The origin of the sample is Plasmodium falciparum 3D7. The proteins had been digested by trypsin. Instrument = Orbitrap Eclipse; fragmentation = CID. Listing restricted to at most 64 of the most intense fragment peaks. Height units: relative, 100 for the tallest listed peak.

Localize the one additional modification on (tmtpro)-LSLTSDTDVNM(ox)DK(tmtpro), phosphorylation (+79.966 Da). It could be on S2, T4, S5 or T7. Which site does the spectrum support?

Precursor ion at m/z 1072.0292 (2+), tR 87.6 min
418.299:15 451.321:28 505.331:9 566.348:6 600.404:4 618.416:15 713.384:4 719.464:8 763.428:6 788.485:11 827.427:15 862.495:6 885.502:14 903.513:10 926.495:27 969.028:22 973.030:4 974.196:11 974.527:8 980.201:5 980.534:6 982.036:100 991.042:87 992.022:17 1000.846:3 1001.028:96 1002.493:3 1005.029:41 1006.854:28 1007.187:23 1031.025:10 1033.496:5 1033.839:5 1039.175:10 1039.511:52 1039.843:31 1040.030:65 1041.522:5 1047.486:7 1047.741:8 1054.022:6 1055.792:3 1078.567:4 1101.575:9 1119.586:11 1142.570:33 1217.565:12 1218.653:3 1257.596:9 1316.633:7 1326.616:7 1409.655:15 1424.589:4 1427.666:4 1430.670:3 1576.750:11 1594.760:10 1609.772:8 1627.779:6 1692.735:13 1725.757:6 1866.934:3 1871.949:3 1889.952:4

site: S5 | peptide: (tmtpro)-LSLTS(ph)DTDVNM(ox)DK(tmtpro). S5 accounts for b4 at 719.464 and y9 at 1424.589, which T4 cannot do. A modification at S5 accounts for y7 at 1142.570 and y8 at 1257.596, whereas one at T7 does not. Agreement with b2 at 505.331, b3 at 618.416 and b4 at 719.464 is found for S5 but not for S2.

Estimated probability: 0.99
Annotated peaks:
y1 +K(tmtpro)	451.321
y2 +D	566.348
y3 +M(ox)	713.384
y4 +N	827.427
y5 +V	926.495
y6 +D	1041.522
y7 +T	1142.570
y8 +D	1257.596
y9 +S(ph)	1424.589
y12 +SLT	1725.757
b1 +(tmtpro)-L	418.299
b2 +S	505.331
b3 +L	618.416
b4 +T	719.464
b8	1217.565
b9 +V	1316.633
b10 +N	1430.670
b12 +M(ox)D	1692.735
y4-CH4SO	763.428
y5-CH4SO	862.495
y7-CH4SO	1078.567
y9-H3PO4	1326.616
y10-H3PO4	1427.666
y12-H3PO4	1627.779
b3-H2O	600.404
b5-H3PO4	788.485
b6-H3PO4	903.513
b8-H3PO4	1119.586
b9-H3PO4	1218.653
b12-H3PO4	1594.760
precursor-CH4SO 2+	1040.030